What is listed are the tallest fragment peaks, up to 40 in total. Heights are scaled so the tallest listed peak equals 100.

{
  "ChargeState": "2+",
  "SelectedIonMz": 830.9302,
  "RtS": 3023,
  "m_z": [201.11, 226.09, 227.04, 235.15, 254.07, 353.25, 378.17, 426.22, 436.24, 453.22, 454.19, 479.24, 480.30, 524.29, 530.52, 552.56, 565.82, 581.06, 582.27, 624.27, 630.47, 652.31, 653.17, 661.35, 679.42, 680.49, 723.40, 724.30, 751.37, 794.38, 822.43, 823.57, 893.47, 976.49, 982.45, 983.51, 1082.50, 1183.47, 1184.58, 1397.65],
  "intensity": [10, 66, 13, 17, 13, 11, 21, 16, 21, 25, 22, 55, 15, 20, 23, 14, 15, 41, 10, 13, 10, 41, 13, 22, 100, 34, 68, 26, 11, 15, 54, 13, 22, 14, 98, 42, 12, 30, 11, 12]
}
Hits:
1) VTPQPGVPPEEAGAAVAA - 0.60
Labelled peaks: y7 at 530.52, y11 at 982.45, b2 at 201.11, b4 at 426.22, b7 at 679.42, b7-H2O at 661.35, parent-H2O^2+ at 822.43, b7 iso1 at 680.49, y11 iso1 at 983.51

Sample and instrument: Sample from Arabidopsis thaliana. Sample details: genotype: DCS6 overexpression (YFP tag); treatment: immunoprecipitation bait DCS6 (YFP tag). Protease for the digest: trypsin. These are HCD spectra acquired on Orbitrap Fusion. Expect fragment mass errors of up to 0.5 m/z.